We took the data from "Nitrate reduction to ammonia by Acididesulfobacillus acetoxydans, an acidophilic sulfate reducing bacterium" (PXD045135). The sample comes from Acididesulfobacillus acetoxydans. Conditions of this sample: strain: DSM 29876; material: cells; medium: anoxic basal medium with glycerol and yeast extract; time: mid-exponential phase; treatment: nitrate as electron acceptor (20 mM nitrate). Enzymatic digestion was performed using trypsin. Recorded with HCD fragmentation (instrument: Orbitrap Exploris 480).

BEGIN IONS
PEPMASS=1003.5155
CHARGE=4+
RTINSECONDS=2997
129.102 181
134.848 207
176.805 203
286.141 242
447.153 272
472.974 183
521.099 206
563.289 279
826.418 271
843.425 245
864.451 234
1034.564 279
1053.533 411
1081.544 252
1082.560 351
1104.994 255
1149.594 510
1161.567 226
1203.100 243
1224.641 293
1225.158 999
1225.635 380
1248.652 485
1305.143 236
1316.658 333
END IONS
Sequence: LKGYLEYTDLPLVSHDFNGNQASSIVDGLSTIMLGDK
ID confidence: 60%
Precursor neutral mass: 4010.033 Da
Ions assigned: 129.102 = y1-H2O, 286.141 = int(DGL), 563.289 = y5, 864.451 = y8, 1034.564 = y10, 1053.533 = b18^2+, 1149.594 = y11, 1203.100 = b21^2+, 1248.652 = y12, 1316.658 = b24-H2O^2+